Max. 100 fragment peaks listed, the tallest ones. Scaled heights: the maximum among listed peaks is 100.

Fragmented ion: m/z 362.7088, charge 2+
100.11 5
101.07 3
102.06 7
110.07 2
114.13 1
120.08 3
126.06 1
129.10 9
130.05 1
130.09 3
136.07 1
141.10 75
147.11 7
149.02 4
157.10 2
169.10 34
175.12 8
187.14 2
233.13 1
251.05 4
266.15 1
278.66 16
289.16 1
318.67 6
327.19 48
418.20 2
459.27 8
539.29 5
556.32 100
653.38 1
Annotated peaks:
y5: 556.32
a2: 141.10
y6²⁺: 327.19
b2: 169.10
y5²⁺: 278.66
y1: 175.12
y4: 459.27
y6-NH3²⁺: 318.67
y5-NH3: 539.29
b3: 266.15
y2: 289.16
y6: 653.38
Possible peptides: {"APPGLNR": "almost certain"}
Chemical formula: C31H53N11O9
Calculated mass: 723.4028 Da
Protein: Potassium voltage-gated channel subfamily B member 2 (Kcnb2, A6H8H5)
Protein positions: 5-11
Taxon: Mus musculus
Residues whose order the peaks leave open: G4-L5

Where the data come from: Source organism: Mus musculus. Sample details: material: brain. Cleavage enzyme: trypsin. Data were collected on Q Exactive.